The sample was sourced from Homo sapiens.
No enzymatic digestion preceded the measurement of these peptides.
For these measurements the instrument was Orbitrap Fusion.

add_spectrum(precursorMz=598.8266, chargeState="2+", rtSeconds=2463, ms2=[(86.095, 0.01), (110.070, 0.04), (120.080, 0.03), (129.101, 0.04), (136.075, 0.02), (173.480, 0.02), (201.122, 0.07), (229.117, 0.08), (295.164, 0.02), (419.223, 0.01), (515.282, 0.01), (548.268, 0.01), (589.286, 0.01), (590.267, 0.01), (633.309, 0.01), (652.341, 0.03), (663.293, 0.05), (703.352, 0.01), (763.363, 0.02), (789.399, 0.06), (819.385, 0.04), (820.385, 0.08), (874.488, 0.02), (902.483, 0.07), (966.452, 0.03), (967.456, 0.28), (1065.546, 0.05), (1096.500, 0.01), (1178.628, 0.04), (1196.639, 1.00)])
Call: KALSDHHIYL
Confidence: very likely
Formula: C55H85N15O15
Mass error: +3.1 ppm
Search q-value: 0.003
Protein match: Fructose-bisphosphate aldolase A (ALDOA, P04075)
Position in protein: 215-224
Measured neutral mass: 1195.639 Da
Peak assignments: 86.095 is immonium L/I, 110.070 is immonium H, 136.075 is immonium Y, 295.164 is y2, 515.282 is b5, 652.341 is b6, 789.399 is b7, 874.488 is a8, 902.483 is b8, 1065.546 is b9, 1196.639 is precursor